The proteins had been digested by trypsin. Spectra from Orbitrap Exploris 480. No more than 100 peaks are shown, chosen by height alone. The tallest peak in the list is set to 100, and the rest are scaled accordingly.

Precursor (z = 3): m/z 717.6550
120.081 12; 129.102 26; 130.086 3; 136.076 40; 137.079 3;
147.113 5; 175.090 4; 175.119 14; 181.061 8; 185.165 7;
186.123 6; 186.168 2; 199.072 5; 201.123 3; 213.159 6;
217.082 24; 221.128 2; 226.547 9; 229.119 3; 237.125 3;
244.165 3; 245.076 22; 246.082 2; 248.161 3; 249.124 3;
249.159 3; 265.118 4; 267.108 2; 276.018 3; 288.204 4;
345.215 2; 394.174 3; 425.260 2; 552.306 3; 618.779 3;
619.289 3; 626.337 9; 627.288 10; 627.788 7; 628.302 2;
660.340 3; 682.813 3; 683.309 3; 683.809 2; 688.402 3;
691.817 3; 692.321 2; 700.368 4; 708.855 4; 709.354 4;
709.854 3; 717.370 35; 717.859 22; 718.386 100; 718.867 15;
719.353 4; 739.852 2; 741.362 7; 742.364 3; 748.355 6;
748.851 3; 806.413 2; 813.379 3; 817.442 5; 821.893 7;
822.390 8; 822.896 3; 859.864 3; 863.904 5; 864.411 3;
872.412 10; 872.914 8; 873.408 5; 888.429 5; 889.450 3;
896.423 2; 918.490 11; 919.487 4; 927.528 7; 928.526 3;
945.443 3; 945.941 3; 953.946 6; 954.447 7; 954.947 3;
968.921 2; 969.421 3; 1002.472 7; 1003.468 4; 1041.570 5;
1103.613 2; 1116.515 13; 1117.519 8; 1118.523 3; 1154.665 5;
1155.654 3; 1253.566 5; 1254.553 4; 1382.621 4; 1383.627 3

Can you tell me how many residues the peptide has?
Peptide length = 17 residues.

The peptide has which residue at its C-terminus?
The residue is arginine (R).

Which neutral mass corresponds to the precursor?
Taking the proton mass 1.00728 off the m/z and then multiplying by 3 gives 2149.943 Da.

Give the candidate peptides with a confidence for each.
DEYTFLEHNNFDNSHIR (prob. 0.99)

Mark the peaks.
120.081 imm. F
136.076 imm. Y
137.079 imm. Y isotope
175.119 y1
217.082 a2
221.128 int. TF-CO
237.125 int. YT-CO
245.076 b2
246.082 b2 isotope
249.124 int. TF
265.118 int. YT
267.108 int. EH
288.204 y2
425.260 y3
618.779 y10-NH3++
626.337 y5
627.288 y10++
627.788 y10++ isotope
682.813 y11-H2O++
683.309 y11-H2O++ isotope
683.809 y11-H2O++ 2nd isotope
691.817 y11++
692.321 y11++ isotope
741.362 y6
742.364 y6 isotope
748.355 y12++
748.851 y12++ isotope
813.379 y13-NH3++
821.893 y13++
822.390 y13++ isotope
822.896 y13++ 2nd isotope
863.904 y14-NH3++
864.411 y14-NH3++ isotope
872.412 y14++
872.914 y14++ isotope
873.408 y14++ 2nd isotope
888.429 y7
953.946 y15++
954.447 y15++ isotope
954.947 y15++ 2nd isotope
1002.472 y8
1003.468 y8 isotope
1116.515 y9
1117.519 y9 isotope
1118.523 y9 2nd isotope
1253.566 y10
1382.621 y11
1383.627 y11 isotope

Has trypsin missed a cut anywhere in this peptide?
There are none.

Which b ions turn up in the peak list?
b2.

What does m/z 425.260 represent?
The peak at m/z 425.260 belongs to y3, i.e. the last 3 residues (HIR), charge 1+.